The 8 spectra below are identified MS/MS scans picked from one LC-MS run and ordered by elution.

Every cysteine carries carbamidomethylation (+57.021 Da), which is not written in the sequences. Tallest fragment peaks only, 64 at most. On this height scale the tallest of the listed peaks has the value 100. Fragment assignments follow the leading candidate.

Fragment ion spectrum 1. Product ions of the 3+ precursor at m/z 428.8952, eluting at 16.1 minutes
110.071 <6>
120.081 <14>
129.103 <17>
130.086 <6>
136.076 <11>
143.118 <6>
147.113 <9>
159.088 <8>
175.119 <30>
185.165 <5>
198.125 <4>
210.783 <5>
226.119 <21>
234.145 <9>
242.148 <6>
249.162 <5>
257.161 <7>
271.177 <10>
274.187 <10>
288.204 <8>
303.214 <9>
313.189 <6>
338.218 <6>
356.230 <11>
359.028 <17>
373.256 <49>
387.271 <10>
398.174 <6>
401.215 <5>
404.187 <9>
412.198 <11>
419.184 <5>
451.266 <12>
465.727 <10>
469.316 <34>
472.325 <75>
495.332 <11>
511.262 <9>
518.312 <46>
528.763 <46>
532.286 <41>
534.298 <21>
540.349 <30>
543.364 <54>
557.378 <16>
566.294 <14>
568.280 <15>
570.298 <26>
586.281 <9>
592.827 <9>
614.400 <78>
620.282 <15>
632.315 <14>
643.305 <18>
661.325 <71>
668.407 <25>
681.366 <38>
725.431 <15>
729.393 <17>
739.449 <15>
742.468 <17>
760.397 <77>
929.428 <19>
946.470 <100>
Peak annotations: 129.103 = y1-H2O, 130.086 = y1-NH3, 147.113 = y1, 303.214 = y2, 401.215 = y3-NH3, 412.198 = internal PQW, 528.763 = y8-H2O++, 532.286 = y4, 661.325 = y5, 760.397 = y6, 946.470 = y7
Likeliest peptide: LPQWVENDRK
Confidence: 0.99

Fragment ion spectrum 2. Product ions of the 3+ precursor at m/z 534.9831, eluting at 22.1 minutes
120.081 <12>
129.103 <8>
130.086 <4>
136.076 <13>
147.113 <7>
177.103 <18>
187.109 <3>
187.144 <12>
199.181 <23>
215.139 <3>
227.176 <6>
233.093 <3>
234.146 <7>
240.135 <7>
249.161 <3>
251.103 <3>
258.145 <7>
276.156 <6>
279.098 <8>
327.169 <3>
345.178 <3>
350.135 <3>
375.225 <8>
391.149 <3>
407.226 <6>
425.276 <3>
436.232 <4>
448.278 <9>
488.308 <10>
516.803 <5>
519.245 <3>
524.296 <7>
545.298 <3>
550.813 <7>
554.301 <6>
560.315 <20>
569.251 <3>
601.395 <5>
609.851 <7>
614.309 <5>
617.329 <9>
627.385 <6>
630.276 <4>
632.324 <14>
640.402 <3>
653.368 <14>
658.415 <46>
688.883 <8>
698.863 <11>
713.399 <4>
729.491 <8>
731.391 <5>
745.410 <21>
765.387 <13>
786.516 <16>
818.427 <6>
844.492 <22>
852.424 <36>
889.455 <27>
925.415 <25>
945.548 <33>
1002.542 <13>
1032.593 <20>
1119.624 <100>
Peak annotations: 129.103 = y1-H2O, 130.086 = y1-NH3, 147.113 = y1, 187.109 = internal SV, 199.181 = a2, 227.176 = b2, 258.145 = y2-H2O, 276.156 = y2, 327.169 = internal TDK-H2O, 345.178 = internal TDK, 375.225 = y3, 391.149 = internal SSTD, 488.308 = y4, 516.803 = y9++, 560.315 = y10++, 601.395 = y5, 609.851 = y11++, 653.368 = y12++, 688.883 = y13++, 729.491 = y6, 945.548 = y8, 1002.542 = b10, 1032.593 = y9, 1119.624 = y10
Likeliest peptide: LIASVSSTDKIIVEK
Confidence: 0.99

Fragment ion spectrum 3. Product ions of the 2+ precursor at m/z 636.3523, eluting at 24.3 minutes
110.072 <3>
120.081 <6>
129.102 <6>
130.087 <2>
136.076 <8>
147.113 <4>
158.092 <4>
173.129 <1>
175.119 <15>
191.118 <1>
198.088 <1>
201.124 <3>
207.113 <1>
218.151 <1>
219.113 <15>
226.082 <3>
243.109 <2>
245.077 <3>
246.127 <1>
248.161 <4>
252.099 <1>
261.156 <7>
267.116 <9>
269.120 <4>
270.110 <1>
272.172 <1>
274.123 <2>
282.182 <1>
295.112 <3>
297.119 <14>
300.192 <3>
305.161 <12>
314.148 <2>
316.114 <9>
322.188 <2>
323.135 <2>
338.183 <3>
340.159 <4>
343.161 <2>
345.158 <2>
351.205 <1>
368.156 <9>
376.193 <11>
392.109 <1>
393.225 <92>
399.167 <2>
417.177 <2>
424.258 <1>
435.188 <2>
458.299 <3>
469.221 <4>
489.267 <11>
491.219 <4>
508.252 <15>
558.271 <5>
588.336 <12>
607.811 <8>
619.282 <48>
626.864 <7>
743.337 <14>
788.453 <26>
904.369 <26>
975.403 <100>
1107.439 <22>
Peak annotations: 129.102 = y1-H2O, 130.087 = y1-NH3, 147.113 = y1, 226.082 = b2-NH3, 243.109 = b2, 261.156 = y2, 297.119 = b3-NH3, 314.148 = b3, 368.156 = b4-NH3, 489.267 = y4, 588.336 = y5, 788.453 = y7
Likeliest peptide: QNAAVSIVLDNK
Confidence: 0.99

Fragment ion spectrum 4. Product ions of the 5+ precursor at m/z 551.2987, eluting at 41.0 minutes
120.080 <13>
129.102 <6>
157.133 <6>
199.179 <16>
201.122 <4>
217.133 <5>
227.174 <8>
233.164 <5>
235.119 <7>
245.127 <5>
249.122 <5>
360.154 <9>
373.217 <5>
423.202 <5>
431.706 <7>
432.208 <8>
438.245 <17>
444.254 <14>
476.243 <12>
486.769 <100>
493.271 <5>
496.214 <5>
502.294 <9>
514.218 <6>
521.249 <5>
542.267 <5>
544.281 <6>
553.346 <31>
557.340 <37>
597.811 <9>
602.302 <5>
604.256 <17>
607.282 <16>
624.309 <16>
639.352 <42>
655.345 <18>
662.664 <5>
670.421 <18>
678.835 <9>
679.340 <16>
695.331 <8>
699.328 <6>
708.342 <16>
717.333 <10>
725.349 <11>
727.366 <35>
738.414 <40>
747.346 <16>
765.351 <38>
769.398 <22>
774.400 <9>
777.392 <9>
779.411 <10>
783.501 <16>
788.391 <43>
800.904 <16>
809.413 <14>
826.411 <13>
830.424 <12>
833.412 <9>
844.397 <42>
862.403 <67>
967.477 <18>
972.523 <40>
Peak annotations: 120.080 = Imm-F, 129.102 = y1-H2O, 199.179 = a2, 227.174 = b2, 438.245 = y8++, 486.769 = y9++, 493.271 = internal LEHL, 502.294 = y5, 544.281 = y10++, 624.309 = internal PFLEH, 639.352 = y6, 738.414 = y7, 788.391 = y15++, 972.523 = y9
Likeliest peptide: LLTPFLEHLISEGSKDPHVHNALGK
Confidence: 0.90

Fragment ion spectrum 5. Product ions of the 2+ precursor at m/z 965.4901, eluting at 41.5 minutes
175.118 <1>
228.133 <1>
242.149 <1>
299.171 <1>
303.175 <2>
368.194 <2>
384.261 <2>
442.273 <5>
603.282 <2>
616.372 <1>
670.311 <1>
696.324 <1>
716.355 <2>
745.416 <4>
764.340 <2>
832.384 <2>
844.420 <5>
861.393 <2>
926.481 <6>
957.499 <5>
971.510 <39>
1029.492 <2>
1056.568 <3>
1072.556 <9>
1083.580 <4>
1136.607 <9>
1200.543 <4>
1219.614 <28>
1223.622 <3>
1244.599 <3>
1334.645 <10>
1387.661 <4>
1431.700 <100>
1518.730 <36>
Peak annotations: 175.118 = y1, 242.149 = b3, 299.171 = b4, 616.372 = y5, 716.355 = y12++, 745.416 = y6, 971.510 = y8, 1072.556 = y9, 1219.614 = y10, 1334.645 = y11, 1431.700 = y12, 1518.730 = y13
Likeliest peptide: VAAGLSPDFTPEELQSIR
Confidence: 0.99

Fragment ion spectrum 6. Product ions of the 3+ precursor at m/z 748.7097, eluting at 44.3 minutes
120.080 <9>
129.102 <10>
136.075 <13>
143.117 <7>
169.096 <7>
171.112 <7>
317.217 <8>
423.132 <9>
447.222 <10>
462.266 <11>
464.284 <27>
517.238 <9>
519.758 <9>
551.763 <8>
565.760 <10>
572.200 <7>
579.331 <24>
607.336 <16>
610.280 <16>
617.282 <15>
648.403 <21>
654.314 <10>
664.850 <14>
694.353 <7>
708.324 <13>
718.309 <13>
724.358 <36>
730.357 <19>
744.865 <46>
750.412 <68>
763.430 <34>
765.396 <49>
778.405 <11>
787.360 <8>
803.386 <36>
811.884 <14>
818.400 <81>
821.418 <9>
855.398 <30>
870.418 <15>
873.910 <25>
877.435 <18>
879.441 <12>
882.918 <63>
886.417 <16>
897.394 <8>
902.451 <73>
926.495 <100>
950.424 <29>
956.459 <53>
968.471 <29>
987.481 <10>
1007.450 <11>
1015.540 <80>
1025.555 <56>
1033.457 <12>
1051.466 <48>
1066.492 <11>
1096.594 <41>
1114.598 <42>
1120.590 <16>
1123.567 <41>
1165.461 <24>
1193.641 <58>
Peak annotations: 120.080 = Imm-F, 129.102 = y1-H2O, 136.075 = Imm-Y, 317.217 = y3, 447.222 = internal DAIF, 462.266 = b4, 464.284 = y4, 517.238 = b9-H2O++, 565.760 = b10-H2O++, 610.280 = b11++, 648.403 = y6, 694.353 = y19+++, 763.430 = y7, 803.386 = b7, 882.918 = y16-H2O++, 886.417 = b8-CH4SO, 926.495 = y8, 950.424 = b8, 1025.555 = y9, 1033.457 = b9-H2O, 1051.466 = b9, 1096.594 = y10, 1193.641 = y11
Likeliest peptide: YGIKPEDM(ox)TPAVYDAIFLGK
Confidence: 0.99

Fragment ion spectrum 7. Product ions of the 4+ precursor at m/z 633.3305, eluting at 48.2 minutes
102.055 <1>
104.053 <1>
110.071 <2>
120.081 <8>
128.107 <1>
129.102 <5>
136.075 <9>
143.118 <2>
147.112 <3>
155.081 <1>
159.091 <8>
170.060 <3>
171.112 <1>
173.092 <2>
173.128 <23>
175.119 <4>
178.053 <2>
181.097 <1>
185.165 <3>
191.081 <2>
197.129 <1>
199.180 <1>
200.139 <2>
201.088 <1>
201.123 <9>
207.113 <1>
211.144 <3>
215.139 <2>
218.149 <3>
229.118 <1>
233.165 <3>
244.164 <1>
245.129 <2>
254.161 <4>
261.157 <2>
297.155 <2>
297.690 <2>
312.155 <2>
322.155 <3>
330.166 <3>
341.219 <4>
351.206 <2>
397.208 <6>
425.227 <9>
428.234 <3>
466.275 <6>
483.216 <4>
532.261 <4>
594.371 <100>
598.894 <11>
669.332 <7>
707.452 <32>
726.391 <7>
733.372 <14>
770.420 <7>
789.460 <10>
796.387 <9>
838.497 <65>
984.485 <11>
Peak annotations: 102.055 = Imm-E, 104.053 = Imm-M, 129.102 = y1-H2O, 136.075 = Imm-Y, 147.112 = y1, 155.081 = internal AT-H2O, 159.091 = Imm-W, 171.112 = y3++, 173.092 = internal AT, 173.128 = a2, 197.129 = internal TI-H2O, 200.139 = internal KA, 201.088 = internal EA, 201.123 = b2, 211.144 = internal IP, 215.139 = internal TI, 229.118 = internal ID, 244.164 = y2, 245.129 = internal MI, 254.161 = internal PR, 297.690 = y5++, 312.155 = b3-H2O, 330.166 = b3, 341.219 = y3, 594.371 = y5, 707.452 = y6, 838.497 = y7
Likeliest peptide: SIEATIIDKAYDEGWMIPRPPK
Confidence: 0.90

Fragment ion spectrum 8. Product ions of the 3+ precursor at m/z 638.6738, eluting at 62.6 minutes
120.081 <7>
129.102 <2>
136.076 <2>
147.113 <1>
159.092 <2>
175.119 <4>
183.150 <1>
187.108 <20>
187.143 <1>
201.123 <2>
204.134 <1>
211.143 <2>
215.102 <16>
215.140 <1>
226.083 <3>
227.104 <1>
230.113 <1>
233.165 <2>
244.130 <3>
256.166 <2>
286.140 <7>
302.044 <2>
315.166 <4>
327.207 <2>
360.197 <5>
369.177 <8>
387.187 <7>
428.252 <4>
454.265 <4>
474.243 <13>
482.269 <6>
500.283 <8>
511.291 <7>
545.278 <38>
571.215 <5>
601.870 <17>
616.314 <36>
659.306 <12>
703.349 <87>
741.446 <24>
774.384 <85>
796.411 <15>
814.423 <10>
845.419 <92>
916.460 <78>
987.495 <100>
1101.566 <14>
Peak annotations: 175.119 = y1, 187.108 = a2, 187.143 = internal TL-CO, 215.102 = b2, 215.140 = internal TL, 230.113 = internal AAS, 244.130 = internal TAA, 256.166 = internal AAI, 286.140 = b3, 315.166 = internal TAAA, 360.197 = y4, 369.177 = b4-H2O, 387.187 = b4, 474.243 = y5, 545.278 = y6, 616.314 = y7, 703.349 = y8, 774.384 = y9, 796.411 = b9-H2O, 814.423 = b9, 845.419 = y10, 916.460 = y11, 987.495 = y12
Likeliest peptide: DVATLTAAAIAAAASAANGGAR
Confidence: 0.99

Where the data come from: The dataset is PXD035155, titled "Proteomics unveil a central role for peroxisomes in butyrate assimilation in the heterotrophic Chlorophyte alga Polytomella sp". The origin of the sample is Polytomella sp. SAG 198.80. Conditions of this sample: strain: SAG 198.80; material: cells; medium: HAP medium with acetate (1 gC/L); time: exponential growth phase. Proteins were cut into peptides with trypsin. These spectra were measured on Q Exactive HF.